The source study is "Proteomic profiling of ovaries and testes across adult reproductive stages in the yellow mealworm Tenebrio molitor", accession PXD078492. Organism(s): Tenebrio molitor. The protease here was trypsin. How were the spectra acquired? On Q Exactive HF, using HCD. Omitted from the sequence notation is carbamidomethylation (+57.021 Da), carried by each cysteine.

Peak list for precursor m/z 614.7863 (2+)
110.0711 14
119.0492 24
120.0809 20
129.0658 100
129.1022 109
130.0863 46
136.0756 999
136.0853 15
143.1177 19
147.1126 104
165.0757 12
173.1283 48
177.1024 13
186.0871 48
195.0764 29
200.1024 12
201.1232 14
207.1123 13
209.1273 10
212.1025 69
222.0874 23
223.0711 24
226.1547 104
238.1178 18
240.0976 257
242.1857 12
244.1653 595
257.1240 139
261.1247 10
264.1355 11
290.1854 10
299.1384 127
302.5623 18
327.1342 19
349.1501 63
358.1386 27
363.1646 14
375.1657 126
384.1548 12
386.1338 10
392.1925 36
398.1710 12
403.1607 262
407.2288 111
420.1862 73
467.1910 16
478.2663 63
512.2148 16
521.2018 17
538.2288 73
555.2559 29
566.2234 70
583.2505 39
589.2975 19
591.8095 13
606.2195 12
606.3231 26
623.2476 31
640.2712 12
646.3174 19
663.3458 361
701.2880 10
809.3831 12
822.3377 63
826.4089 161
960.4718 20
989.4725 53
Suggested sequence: (-17.03)-QQYYGQAYPK
How sure: secure
Runners-up: -
Mods: cyclisation to pyroglutamate on the N-terminus
Calculated monoisotopic mass: 1227.5560 Da
Error: +1.6 ppm
Cleavages seen: 8 of 9
Precursor neutral mass: 1227.558 Da
Order not fixed by the main ion series: Q1-Q2
Fragment matches:
mz,ion
129.1022,y1-H2O
130.0863,y1-NH3
136.0756,Imm-Y
147.1126,y1
186.0871,internal GQ
200.1024,internal QA
212.1025,a2
222.0874,b2-H2O
223.0711,b2-NH3
226.1547,y2-H2O
240.0976,b2
244.1653,y2
257.1240,internal GQA
261.1247,internal YP
299.1384,internal YY-CO
327.1342,internal YY
349.1501,internal YGQ
363.1646,internal QAY
375.1657,a3
384.1548,internal YYG
386.1338,b3-NH3
403.1607,b3
407.2288,y3
420.1862,internal YGQA
478.2663,y4
512.2148,internal QYYG
538.2288,a4
566.2234,b4
589.2975,y5-NH3
606.2195,b5-NH3
606.3231,y5
623.2476,b5
646.3174,y6-NH3
663.3458,y6
809.3831,y7-NH3
822.3377,b7
826.4089,y7
989.4725,y8